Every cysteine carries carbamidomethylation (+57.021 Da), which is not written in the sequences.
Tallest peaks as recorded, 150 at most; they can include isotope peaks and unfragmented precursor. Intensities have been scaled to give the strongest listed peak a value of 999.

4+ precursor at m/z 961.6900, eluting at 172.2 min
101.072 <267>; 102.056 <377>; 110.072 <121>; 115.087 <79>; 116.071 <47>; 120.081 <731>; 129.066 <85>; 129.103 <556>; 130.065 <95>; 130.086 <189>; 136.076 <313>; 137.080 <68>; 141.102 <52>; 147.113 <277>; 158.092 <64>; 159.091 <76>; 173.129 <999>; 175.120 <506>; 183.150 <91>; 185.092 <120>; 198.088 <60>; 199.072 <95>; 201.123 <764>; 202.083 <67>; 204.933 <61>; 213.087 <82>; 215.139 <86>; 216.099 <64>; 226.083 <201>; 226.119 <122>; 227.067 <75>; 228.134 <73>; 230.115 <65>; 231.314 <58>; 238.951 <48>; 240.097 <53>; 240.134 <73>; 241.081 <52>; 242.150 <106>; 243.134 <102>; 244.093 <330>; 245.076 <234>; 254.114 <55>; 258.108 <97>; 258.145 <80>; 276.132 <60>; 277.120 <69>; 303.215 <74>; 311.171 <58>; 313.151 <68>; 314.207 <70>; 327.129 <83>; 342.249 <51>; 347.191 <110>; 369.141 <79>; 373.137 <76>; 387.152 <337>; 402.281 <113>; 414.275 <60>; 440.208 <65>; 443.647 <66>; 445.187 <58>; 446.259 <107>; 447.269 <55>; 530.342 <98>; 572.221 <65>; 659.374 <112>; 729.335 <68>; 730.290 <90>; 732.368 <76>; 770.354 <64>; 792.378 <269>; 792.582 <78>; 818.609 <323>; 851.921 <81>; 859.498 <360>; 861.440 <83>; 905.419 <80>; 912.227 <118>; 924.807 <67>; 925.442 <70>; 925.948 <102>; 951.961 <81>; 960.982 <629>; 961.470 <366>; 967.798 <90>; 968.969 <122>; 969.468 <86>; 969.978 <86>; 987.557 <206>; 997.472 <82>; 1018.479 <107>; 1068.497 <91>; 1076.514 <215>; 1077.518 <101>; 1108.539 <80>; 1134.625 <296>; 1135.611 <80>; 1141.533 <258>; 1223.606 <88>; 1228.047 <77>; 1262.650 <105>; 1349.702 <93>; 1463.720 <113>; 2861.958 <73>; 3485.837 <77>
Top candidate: SIIGAEDEDFEN[Deamidated]ELETNSEEQNSQFQSLEQVKR
Estimated confidence: possible, 45%
Not ruled out: SIIGAEDEDFENELETN[Deamidated]SEEQNSQFQSLEQVKR (unlikely, 20%); SIIGAEDEDFENELETNSEEQNSQFQSLEQVKR isolated at M+1 (unlikely, 15%); none of these (unlikely, 20%)
Observed mass: 3842.731 Da
Peak annotations for the leading candidate:
175.120 y(1)
303.215 y(2)
402.281 y(3)
530.342 y(4)
859.498 y(7)
987.557 y(8)
1134.625 y(9)
1349.702 y(11)
968.969 y(16)++
1076.514 y(18)++
201.123 b(2)
314.207 b(3)
158.092 y(1)-NH3
851.921 y(14)-H2O++
173.129 a(2)
240.097 GAE-H2O internal
242.150 IGA internal
258.108 GAE internal
369.141 EEQ-H2O internal
373.137 GAED internal
387.152 EEQ internal
101.072 imm Q
102.056 imm E
120.081 imm F
969.468 y(16)++ 13C
969.978 y(16)++ 13C2

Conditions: The sample was obtained from Homo sapiens. Conditions of this sample: material: peripheral blood mononuclear cells; treatment: untreated control; extract: cytoplasmic proteins; method: LC-MS/MS, Q Exactive. Ion dissociation was performed by HCD.